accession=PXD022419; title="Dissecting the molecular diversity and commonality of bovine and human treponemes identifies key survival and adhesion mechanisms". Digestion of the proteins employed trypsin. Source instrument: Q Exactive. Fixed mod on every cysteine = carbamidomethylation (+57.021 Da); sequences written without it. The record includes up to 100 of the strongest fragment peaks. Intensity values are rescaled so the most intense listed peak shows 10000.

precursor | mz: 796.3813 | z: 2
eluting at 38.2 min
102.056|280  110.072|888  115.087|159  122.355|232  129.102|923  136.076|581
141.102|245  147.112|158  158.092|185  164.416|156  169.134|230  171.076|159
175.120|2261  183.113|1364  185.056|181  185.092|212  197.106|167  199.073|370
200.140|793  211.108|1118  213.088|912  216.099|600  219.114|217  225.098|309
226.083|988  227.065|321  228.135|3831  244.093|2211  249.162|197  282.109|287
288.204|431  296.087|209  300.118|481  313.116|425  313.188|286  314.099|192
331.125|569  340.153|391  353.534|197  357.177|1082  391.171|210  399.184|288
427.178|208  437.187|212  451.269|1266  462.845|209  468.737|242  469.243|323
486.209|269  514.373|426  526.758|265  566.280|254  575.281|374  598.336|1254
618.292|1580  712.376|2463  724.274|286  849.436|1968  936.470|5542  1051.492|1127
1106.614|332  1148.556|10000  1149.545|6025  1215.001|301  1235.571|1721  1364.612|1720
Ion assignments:
102.06 immonium E
110.07 immonium H
136.08 immonium Y
158.09 y1-NH3
175.12 y1
185.09 internal SP
197.11 internal SH-CO
200.14 a2
211.11 b2-NH3
213.09 internal PD
216.10 internal NE-CO
225.10 internal SH
226.08 internal NE-H2O
228.14 b2
244.09 internal NE
282.11 internal SPD-H2O
288.20 y2
300.12 internal SPD
313.12 internal NES-H2O
331.13 internal NES
340.15 b3-NH3
357.18 b3
427.18 b4-NH3
451.27 y3
468.74 y7++
486.21 internal SHNF
598.34 y4
618.29 y10++
712.38 y5
849.44 y6
936.47 y7
1051.49 y8
1148.56 y9
1235.57 y10
1364.61 y11
Putative peptide: INESPDSHNFYLR
Confidence: high, 99%
Alternatives: -
PTMs: none; Molecular formula: C70H102N20O23; Calculated monoisotopic mass: 1590.7427 Da; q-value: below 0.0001; Stretches of unproven order: I1-N2